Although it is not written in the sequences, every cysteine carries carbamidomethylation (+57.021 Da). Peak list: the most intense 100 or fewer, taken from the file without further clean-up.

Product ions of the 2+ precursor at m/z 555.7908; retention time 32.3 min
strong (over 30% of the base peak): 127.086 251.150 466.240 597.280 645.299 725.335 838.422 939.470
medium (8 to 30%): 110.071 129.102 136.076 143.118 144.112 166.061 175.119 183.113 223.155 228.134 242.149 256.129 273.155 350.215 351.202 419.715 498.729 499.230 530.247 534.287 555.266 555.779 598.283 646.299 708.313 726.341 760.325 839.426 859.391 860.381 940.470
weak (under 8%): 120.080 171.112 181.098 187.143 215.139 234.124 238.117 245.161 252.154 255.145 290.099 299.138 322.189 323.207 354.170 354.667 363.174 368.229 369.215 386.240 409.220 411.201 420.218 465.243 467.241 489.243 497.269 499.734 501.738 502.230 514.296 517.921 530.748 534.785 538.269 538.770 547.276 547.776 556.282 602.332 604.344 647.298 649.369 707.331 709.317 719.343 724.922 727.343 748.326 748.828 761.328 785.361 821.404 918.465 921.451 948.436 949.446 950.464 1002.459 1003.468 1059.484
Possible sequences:
* K(carb)TIQMGSFR - 0.90
Molecular formula: C47H79N15O14S; Monoisotopic mass: 1109.5652 Da; Intensity explained: 55%; Order not shown by the fragments: none
Identified fragments:
| m/z | ion |
|---|---|
| 120.080 | immonium F |
| 144.112 | a1 |
| 175.119 | y1 |
| 187.143 | internal TI-CO |
| 215.139 | internal TI |
| 242.149 | internal IQ |
| 245.161 | a2 |
| 255.145 | b2-H2O |
| 256.129 | b2-NH3 |
| 273.155 | b2 |
| 322.189 | y2 |
| 354.170 | y6-H2O++ |
| 363.174 | y6++ |
| 368.229 | b3-H2O |
| 369.215 | b3-NH3 |
| 386.240 | b3 |
| 409.220 | y3 |
| 411.201 | y7-NH3++ |
| 419.715 | y7++ |
| 420.218 | y7++ isotope |
| 466.240 | y4 |
| 467.241 | y4 isotope |
| 497.269 | b4-NH3 |
| 514.296 | b4 |
| 547.276 | precursor-NH3++ |
| 547.776 | precursor-NH3++ isotope |
| 597.280 | y5 |
| 598.283 | y5 isotope |
| 707.331 | y6-H2O |
| 708.313 | y6-NH3 |
| 709.317 | y6-NH3 isotope |
| 725.335 | y6 |
| 726.341 | y6 isotope |
| 727.343 | y6 2nd isotope |
| 821.404 | y7-NH3 |
| 838.422 | y7 |
| 839.426 | y7 isotope |
| 921.451 | y8-H2O |
| 939.470 | y8 |
| 940.470 | y8 isotope |

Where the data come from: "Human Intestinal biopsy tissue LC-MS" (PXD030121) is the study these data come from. The sample was prepared from Homo sapiens. Enzyme used for proteolysis: trypsin. Mass spectrometer: Orbitrap Exploris 480. Fragmentation method: HCD.